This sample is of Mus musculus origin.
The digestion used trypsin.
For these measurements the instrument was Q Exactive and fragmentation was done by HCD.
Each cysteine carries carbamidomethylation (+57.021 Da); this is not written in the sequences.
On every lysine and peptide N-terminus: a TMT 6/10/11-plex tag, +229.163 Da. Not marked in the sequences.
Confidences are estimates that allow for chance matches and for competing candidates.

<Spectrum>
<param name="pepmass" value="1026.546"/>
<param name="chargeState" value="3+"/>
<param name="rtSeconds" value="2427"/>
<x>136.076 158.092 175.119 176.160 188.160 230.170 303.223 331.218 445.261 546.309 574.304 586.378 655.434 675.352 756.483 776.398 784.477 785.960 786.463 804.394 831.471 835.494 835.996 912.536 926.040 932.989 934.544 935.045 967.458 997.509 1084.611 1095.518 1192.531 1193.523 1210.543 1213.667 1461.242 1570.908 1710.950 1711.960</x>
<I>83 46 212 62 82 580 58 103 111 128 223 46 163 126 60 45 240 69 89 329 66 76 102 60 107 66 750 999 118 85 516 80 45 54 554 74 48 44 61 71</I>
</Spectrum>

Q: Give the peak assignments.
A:
* 175.119 = y1 +R
* 831.471 = y7
* 1084.611 = y10 +PGV
* 1570.908 = y12 +KE
* 785.960 = y12++
* 835.494 = y13++ +V
* 934.544 = y15++ +PT
* 331.218 = b1 +T
* 445.261 = b2 +N
* 574.304 = b3 +E
* 675.352 = b4 +T
* 804.394 = b5 +E
* 967.458 = b6 +Y
* 1095.518 = b7 +Q
* 1210.543 = b8 +D
* 932.989 = b12++
* 997.509 = b13++ +E
* 158.092 = y1-NH3
* 1192.531 = b8-H2O
* 1193.523 = b8-NH3
* 303.223 = a1
* 546.309 = a3
* 776.398 = a5
* 586.378 = internal VKE
* 655.434 = internal PTVK
* 784.477 = internal PTVKE
* 136.076 = imm Y
* 230.170 = cleaved tag
* 786.463 = y12++ iso1
* 835.996 = y13++ iso1
* 935.045 = y15++ iso1

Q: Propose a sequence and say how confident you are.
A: {"TNETEYQDPTVKEPGVNTTLQVR": "99%"}

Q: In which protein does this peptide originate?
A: Calcium uptake protein 2, mitochondrial (Micu2, Q8CD10), residues 212 to 234.

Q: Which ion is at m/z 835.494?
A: Assignment for m/z 835.494: y13++, i.e. the last 13 residues (VKEPGVNTTLQVR), charge 2+.

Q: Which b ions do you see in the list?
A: b1, b2, b3, b4, b5, b6, b7, b8, b12 and b13.